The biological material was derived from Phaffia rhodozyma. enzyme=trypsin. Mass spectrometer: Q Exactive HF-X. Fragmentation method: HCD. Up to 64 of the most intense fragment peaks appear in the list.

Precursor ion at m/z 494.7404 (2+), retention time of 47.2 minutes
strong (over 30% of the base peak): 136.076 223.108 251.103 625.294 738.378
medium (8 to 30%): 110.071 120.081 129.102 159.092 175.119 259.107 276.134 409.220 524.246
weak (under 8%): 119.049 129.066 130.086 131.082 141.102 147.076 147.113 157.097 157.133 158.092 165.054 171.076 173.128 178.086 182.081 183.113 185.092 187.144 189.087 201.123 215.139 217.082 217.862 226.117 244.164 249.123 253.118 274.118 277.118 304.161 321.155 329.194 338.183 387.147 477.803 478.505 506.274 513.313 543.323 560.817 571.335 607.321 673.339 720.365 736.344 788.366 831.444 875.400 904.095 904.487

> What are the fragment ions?
175.12: y(1), 338.18: y(2), 409.22: y(3), 524.25: y(4), 625.29: y(5), 738.38: y(6), 251.10: b(2), 158.09: y(1)-NH3, 321.16: y(2)-NH3, 720.37: y(6)-H2O, 223.11: a(2), 187.14: internal IT-CO, 189.09: internal TD-CO, 215.14: internal IT, 217.08: internal TD, 136.08: imm. Y

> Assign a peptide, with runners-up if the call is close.
SYITDAYR
Confidence: firm
Competing matches: none

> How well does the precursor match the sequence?
We calculate m/z 494.7404, so the error is +0.1 ppm.